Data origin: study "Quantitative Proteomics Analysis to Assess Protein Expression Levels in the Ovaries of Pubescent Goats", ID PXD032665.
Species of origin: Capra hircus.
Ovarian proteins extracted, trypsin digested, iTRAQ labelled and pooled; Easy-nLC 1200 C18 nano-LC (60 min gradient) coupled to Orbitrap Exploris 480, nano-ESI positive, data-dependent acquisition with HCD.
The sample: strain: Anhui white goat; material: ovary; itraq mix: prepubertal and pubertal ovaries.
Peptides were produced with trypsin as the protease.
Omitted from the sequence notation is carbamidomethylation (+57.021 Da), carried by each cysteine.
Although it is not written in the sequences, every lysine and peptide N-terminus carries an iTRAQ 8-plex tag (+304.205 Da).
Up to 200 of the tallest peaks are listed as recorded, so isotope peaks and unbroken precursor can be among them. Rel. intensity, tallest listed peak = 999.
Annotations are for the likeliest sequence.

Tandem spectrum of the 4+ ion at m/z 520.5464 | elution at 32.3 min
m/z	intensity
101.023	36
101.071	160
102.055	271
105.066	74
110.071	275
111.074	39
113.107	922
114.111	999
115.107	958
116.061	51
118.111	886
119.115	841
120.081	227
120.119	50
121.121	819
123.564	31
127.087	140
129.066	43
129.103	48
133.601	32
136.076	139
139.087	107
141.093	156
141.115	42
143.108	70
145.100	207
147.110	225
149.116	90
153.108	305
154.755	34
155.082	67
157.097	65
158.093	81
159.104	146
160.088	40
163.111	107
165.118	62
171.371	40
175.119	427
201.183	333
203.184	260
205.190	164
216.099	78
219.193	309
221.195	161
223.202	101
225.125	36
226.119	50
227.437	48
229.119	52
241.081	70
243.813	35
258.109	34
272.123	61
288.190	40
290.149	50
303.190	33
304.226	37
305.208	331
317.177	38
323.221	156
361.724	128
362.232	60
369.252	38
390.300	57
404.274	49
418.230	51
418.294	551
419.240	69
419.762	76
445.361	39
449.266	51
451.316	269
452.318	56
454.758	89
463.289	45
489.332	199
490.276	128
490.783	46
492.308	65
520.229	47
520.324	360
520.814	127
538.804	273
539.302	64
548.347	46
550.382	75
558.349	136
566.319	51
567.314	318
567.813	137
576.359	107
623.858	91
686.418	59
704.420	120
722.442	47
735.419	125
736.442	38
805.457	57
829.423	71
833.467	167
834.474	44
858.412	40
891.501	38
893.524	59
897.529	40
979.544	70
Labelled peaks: y1 +R 175.119; y2 +D 290.149; y3 +K 722.442; y3^2 361.724; y4^2 +D 419.240; y5^2 +A 454.758; y6 +A 979.544; y6^2 490.276; y7^2 +P 538.804; y8^2 +G 567.314; y9^2 +L 623.858; b1 +L 418.294; b2 +A 489.332; b3 +S 576.359; b4 +Q 704.420; b5 +E 833.467; y1-NH3 158.093; b3-H2O 558.349; b4-H2O 686.418; a1 390.300; internal GPA 226.119; internal AAD 258.109; Imm-Q 101.071; Imm-E 102.055; tag reporter 113.107; tag reporter 114.111; tag reporter 115.107; tag reporter 118.111; tag reporter 119.115; tag reporter 120.119; tag reporter 121.121; y7^2 13C 539.302; y8^2 13C 567.813; b5 13C 834.474
Potential peptides: {"LASQELGPAADKDR": "99%"}
Modified residues: only the fixed ones
Molecular formula: C75[13C]14H151N25[15N]2O29
Precursor mass error: -0.8 ppm